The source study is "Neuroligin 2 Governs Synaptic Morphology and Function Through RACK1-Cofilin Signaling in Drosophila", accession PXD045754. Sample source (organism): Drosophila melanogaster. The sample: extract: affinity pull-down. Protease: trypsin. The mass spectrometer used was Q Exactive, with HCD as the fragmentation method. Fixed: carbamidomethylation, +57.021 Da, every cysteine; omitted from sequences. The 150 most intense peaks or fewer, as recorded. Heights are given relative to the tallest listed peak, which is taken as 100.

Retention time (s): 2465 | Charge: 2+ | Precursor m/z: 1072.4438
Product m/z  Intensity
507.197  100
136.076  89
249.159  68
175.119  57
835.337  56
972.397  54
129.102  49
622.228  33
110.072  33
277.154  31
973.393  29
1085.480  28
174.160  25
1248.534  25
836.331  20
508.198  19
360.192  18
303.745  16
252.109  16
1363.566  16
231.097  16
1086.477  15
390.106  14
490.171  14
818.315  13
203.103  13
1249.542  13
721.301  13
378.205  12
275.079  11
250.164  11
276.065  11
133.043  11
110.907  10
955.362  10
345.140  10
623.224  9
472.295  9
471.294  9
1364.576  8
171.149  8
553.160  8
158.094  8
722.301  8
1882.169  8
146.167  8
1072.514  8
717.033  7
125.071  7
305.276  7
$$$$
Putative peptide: YLTENCDYLHNVDCGDR, probability 0.99
Theoretical neutral mass: 2142.8735 Da | Precursor mass error: -0.2 ppm | Intensity explained: 81% | Cleavages seen: 11 of 16 | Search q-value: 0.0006 | Source protein: Gasp, isoform A (Gasp, Q9VNL0) | Position in protein: 65-81 | Measured neutral mass: 2142.873 Da
Annotated peaks: Imm-H 110.072; Imm-C(cam) 133.043; Imm-Y 136.076; y1-NH3 158.094; y1 175.119; internal-TE-CO 203.103; internal-TE 231.097; a2 249.159; a2 M+1 250.164; internal-HN 252.109; internal-NC 275.079; internal-CD 276.065; b2 277.154; internal-TEN 345.140; b3-H2O 360.192; b3 378.205; internal-NCD 390.106; y4-NH3 490.171; y4 507.197; y4 M+1 508.198; y5 622.228; y6 721.301; y6 M+1 722.301; y7-NH3 818.315; y7 835.337; y8-NH3 955.362; y8 972.397; y8 M+1 973.393; y9 1085.480; y9 M+1 1086.477; y10 1248.534; y10 M+1 1249.542; y11 1363.566; y11 M+1 1364.576